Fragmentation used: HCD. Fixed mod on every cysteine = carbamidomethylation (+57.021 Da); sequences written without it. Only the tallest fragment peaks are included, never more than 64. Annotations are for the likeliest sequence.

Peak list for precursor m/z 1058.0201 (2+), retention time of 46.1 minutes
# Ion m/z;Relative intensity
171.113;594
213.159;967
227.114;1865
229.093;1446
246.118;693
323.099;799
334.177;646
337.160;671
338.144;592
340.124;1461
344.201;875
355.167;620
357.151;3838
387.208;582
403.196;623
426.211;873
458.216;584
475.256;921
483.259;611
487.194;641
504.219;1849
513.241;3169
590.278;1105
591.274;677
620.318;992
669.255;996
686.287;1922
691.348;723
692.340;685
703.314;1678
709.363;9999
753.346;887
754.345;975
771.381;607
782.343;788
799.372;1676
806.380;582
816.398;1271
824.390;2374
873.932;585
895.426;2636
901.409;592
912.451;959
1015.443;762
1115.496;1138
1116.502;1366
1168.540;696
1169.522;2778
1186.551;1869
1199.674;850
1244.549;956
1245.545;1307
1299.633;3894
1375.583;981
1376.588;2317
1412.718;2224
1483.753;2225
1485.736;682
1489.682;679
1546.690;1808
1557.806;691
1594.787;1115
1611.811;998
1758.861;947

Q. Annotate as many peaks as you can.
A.
227.114: y2 +HA
426.211: y4 +AQ
513.241: y5 +S
709.363: y7 +PV
824.390: y8 +D
895.426: y9 +A
1186.551: y11 +QY
1299.633: y12 +L
1412.718: y13 +L
1483.753: y14 +A
1611.811: y15 +Q
229.093: b2 +NN
357.151: b3 +Q
504.219: b4 +F
703.314: b6 +QA
816.398: b7 +L
337.160: y3-H2O
338.144: y3-NH3
691.348: y7-H2O
692.340: y7-NH3
806.380: y8-H2O
1168.540: y11-H2O
1169.522: y11-NH3
1594.787: y15-NH3
340.124: b3-NH3
487.194: b4-NH3
686.287: b6-NH3
799.372: b7-NH3
912.451: b8-NH3
483.259: int(PVSAQ)
620.318: int(PVSAQH)

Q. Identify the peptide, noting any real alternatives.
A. NNQFQALLQYADPVSAQHA [0.99]

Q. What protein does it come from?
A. Polypyrimidine tract-binding protein 1 (PTBP1, P26599), residues 219 to 237.